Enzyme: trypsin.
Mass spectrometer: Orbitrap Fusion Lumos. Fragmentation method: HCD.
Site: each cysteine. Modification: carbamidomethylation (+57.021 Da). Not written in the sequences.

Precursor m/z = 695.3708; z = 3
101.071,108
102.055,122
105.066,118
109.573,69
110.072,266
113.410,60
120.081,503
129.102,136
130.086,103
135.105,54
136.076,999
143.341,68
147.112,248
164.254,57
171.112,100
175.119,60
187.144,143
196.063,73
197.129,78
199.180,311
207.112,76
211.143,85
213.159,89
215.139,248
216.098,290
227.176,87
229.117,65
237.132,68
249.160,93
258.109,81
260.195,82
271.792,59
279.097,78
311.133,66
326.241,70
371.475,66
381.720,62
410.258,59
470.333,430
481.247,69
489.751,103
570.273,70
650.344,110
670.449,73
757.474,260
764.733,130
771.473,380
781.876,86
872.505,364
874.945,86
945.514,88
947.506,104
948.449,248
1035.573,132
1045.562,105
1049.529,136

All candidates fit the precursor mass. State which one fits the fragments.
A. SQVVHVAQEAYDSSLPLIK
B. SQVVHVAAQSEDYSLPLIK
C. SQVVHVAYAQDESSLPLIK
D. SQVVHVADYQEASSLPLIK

The answer is A, SQVVHVAQEAYDSSLPLIK. The b and y ion matches total 11 for A, 6 for B, 7 for C and 7 for D.

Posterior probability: 99%
Identified fragments:
- 136.076: immonium Y
- 470.333: y4
- 872.505: y8
- 199.180: int LI-CO
- 216.098: b2
- 110.072: immonium H
- 757.474: y7
- 147.112: y1
- 187.144: y3++
- 129.102: y1-H2O
- 1049.529: b10
- 1035.573: y9
- 102.055: immonium E
- 101.071: immonium Q
- 489.751: b9++
- 130.086: y1-NH3
- 171.112: int VA
- 227.176: int LI
- 211.143: int LP
- 260.195: y2
- 258.109: int QE
- 279.097: int YD
- 670.449: y6
- 481.247: b9-NH3++
- 237.132: int VH